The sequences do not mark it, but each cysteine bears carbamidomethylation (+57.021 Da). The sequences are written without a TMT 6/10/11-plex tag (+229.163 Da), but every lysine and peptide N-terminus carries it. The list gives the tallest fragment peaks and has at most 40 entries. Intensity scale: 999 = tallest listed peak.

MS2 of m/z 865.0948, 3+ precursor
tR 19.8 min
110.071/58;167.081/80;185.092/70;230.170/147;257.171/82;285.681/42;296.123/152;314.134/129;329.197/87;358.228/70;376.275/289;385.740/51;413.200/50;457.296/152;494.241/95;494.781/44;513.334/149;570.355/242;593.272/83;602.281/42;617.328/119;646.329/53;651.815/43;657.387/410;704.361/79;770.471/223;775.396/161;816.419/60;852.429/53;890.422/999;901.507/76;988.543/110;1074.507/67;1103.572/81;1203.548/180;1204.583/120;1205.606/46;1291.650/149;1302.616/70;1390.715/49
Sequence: GAVCSADPSEVSTDSMLSGHK
Est. probability: 0.99
Other contenders: none found
Mods: only the fixed ones
Molecular formula: C101[13C]8H179N27[15N]2O39S2
Precursor mass error: +2.3 ppm
Share of listed intensity explained: 90%
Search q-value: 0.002
Protein match: peptidylprolyl isomerase (FKBP15, A0A8V1AII9)
Position in protein: 991-1011
Organism: Gallus gallus
Measured neutral mass: 2592.263 Da
Cleavage: one end was not made by the enzyme
Residues whose order the peaks leave open: G1-A2, P8-S9, S12-T13
Matched peaks: Imm-H (110.071); internal PS-H2O (167.081); internal PS (185.092); intact tag (230.170); y2(2+) (257.171); y3(2+) (285.681); internal PSE-H2O (296.123); internal PSE (314.134); y4(2+) (329.197); b2 (358.228); y1 (376.275); y5(2+) (385.740); internal PSEV (413.200); b3 (457.296); y2 (513.334); y3 (570.355); b4 (617.328); y10(2+) (646.329); y4 (657.387); b5 (704.361); y5 (770.471); b6 (775.396); y14(2+) (852.429); b7 (890.422); y6 (901.507); y7 (988.543); b9 (1074.507); y8 (1103.572); b10 (1203.548); y10 (1291.650); b11 (1302.616); y11 (1390.715)

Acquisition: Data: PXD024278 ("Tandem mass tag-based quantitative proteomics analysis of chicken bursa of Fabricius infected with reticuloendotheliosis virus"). The analysed material came from Gallus gallus. Sample details: strain: specific-pathogen-free chicken; material: bursa of Fabricius; fraction: 8. The digesting enzyme was trypsin. Fragment spectra were generated by HCD and measured on Q Exactive Plus.